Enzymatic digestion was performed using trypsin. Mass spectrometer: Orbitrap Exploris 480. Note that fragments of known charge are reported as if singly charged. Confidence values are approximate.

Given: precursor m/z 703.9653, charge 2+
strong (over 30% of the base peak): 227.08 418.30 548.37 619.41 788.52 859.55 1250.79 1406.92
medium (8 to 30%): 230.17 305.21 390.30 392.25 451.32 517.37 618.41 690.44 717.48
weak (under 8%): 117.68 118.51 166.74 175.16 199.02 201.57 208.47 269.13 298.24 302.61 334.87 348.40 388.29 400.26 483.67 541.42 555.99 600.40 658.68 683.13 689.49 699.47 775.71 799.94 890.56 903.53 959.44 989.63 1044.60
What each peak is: 451.32 (y1); 548.37 (y2); 619.41 (y3); 690.44 (y4); 890.56 (y6); 989.63 (y7); 418.30 (b1); 517.37 (b2); 618.41 (b3); 717.48 (b4); 788.52 (b5); 859.55 (b6); 600.40 (b3-H2O); 699.47 (b4-H2O); 390.30 (a1); 689.49 (a4); 1406.92 (precursor); 305.21 (intact tag)
Peptide matches:
1. (+304.21)-LVTVAAPK(+304.21), 0.99
Modified residues: a TMTpro tag on the N-terminus and a TMTpro tag on K8
Molecular formula: C53[13C]14H117N11[15N]4O16
Theoretical neutral mass: 1405.9154 Da
Share of listed intensity explained: 72%
Bonds covered: 7 of 7
Neutral mass: 1405.916 Da
Peptide ends: one end was not made by the enzyme